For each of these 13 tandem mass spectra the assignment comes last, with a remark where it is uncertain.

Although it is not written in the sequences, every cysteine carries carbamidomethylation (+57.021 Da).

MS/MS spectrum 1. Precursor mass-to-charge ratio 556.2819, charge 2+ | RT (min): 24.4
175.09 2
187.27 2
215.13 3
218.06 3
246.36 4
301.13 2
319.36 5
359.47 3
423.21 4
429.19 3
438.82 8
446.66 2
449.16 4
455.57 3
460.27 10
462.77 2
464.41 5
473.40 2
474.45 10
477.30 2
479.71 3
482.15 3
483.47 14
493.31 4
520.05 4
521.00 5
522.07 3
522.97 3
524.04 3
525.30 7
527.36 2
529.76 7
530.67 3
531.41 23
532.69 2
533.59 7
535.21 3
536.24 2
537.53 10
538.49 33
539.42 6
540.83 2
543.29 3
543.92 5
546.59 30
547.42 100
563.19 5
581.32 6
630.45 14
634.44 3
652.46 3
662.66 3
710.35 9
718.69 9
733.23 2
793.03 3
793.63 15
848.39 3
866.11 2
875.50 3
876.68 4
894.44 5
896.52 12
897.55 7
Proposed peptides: unidentified

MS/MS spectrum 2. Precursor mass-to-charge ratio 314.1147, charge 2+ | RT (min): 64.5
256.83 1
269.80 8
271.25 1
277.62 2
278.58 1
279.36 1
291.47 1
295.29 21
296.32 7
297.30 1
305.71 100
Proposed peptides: unassigned

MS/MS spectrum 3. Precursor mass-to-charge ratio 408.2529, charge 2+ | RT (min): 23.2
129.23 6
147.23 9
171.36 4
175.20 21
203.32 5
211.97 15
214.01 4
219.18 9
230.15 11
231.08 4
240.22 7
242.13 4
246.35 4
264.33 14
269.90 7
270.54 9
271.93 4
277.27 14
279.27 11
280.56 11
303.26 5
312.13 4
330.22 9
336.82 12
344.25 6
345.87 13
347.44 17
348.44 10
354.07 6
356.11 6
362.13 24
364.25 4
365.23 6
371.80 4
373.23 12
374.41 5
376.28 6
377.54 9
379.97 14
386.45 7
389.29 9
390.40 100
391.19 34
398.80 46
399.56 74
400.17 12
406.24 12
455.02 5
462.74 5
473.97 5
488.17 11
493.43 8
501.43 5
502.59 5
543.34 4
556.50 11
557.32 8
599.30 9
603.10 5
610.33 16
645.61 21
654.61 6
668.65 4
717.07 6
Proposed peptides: unidentified

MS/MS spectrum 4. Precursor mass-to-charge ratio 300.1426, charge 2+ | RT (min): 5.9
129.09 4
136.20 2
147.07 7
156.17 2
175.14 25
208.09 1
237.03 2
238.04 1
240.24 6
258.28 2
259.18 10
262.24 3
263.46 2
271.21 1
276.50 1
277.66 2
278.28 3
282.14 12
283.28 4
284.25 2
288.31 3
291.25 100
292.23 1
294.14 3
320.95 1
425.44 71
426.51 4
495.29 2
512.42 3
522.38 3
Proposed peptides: no reliable match

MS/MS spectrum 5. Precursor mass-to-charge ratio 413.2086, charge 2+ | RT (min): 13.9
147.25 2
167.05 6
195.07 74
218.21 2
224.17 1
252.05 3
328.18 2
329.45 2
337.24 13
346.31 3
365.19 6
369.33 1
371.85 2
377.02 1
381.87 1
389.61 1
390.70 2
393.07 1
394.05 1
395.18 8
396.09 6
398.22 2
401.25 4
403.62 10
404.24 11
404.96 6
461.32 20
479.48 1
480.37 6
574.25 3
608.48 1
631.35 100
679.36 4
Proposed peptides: none found

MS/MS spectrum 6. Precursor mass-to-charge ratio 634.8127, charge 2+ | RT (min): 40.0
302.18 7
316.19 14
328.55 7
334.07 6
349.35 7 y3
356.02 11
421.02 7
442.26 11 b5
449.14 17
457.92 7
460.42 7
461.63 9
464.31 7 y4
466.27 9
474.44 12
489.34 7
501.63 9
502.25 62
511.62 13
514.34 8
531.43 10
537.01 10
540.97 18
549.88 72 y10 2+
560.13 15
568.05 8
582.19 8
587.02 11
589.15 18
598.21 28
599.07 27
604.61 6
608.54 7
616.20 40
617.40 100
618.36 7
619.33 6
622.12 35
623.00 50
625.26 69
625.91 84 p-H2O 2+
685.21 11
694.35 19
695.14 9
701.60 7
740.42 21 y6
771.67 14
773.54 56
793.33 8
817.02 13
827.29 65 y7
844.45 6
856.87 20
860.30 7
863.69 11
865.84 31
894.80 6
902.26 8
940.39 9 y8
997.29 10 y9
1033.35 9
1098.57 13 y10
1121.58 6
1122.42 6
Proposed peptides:
* AVTGISFEDMAK - 99%
Modified residues: none

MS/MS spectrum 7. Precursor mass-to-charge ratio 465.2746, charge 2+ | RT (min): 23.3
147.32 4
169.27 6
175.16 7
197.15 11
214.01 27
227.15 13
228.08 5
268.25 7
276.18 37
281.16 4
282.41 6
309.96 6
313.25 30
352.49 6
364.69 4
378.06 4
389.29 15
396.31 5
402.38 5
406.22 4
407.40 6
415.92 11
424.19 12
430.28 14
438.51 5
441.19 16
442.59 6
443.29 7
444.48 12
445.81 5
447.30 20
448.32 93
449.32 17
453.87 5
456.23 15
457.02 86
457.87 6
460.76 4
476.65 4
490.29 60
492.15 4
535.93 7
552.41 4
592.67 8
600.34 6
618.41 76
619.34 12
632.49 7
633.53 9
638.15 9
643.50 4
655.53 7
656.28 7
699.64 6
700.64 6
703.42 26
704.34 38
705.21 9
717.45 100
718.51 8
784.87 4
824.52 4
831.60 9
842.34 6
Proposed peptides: no peptide assigned

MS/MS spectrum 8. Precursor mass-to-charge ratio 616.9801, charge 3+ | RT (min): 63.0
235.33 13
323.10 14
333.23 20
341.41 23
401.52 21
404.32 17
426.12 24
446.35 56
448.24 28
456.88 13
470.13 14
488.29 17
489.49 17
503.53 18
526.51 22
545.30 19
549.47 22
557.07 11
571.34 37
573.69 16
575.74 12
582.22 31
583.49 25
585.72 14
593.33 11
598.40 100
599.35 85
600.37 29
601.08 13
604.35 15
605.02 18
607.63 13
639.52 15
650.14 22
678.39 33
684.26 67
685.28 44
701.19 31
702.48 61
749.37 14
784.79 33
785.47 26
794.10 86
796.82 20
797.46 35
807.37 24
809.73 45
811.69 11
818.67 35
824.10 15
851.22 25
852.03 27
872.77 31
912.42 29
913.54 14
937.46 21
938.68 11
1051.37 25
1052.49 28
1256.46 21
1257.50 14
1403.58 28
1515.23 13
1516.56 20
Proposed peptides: no peptide assigned

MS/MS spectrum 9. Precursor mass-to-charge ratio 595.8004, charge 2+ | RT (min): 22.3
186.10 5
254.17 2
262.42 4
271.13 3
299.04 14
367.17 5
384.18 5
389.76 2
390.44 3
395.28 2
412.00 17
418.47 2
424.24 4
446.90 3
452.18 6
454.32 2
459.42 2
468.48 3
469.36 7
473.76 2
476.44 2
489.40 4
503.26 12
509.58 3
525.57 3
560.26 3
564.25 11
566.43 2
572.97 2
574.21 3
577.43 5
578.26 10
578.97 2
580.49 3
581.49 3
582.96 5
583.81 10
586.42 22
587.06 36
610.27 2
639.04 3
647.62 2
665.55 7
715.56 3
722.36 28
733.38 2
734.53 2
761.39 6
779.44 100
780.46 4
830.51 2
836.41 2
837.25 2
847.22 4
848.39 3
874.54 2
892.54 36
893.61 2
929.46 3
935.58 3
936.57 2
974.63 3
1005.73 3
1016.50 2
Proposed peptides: unidentified

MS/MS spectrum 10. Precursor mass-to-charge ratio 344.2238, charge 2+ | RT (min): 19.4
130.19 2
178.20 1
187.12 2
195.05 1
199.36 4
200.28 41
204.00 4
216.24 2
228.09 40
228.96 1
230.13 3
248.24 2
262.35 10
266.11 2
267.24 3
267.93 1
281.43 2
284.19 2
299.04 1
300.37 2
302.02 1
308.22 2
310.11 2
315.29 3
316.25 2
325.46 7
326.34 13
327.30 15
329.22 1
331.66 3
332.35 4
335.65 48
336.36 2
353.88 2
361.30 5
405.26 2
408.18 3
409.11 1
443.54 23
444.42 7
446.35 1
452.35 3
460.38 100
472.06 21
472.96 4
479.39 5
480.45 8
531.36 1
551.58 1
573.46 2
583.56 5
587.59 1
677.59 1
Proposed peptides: no reliable match

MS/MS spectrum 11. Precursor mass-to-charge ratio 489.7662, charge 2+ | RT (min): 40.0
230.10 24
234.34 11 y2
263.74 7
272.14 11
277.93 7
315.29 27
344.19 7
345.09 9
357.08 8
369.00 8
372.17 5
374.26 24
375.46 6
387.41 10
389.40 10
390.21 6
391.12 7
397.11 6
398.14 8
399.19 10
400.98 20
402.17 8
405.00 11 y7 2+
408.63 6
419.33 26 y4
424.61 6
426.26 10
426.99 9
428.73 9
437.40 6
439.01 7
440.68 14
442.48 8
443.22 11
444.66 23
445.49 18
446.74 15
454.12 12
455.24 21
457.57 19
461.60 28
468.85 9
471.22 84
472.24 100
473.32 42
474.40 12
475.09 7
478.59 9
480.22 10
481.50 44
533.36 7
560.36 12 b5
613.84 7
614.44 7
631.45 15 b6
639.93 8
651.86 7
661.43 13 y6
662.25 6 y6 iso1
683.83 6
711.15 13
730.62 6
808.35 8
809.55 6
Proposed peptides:
* GLFELANSK - 90%
Modified residues: none

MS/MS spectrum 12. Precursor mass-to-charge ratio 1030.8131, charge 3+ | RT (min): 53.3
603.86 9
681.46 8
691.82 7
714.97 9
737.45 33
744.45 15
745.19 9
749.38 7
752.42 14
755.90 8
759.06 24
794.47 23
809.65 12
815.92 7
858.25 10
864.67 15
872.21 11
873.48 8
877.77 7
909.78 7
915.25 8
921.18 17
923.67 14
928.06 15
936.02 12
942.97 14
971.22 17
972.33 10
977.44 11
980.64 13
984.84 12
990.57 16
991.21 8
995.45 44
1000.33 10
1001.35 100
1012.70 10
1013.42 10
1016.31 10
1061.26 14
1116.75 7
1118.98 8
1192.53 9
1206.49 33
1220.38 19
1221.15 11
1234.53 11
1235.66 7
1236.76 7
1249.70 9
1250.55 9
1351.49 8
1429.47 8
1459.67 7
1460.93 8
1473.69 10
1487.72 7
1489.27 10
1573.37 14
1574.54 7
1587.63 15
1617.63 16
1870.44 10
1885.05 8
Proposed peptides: none found

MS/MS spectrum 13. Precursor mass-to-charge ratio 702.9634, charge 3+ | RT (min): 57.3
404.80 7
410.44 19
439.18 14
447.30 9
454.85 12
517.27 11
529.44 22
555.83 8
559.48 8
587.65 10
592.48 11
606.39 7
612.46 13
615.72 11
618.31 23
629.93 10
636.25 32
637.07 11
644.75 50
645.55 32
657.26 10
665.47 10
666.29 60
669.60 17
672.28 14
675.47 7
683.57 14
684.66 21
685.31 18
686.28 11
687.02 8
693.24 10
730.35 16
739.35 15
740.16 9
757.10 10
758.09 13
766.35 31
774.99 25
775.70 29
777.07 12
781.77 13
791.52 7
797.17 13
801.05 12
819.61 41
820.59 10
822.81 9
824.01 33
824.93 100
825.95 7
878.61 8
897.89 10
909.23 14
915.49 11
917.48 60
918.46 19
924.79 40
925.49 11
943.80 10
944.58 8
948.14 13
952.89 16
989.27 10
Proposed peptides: unidentified

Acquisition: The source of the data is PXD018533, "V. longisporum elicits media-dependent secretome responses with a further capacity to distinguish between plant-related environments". Species of origin: Verticillium longisporum. Sample details: strain: Vl43; material: culture supernatant (exoproteome); medium: simulated xylem medium; time: 4 days in test medium after 4 days pre-culture. The peptides come from proteins digested with trypsin. MS instrument: LTQ Orbitrap Velos | fragmentation: CID. Low-resolution MS/MS; allow 0.5 m/z on fragment masses.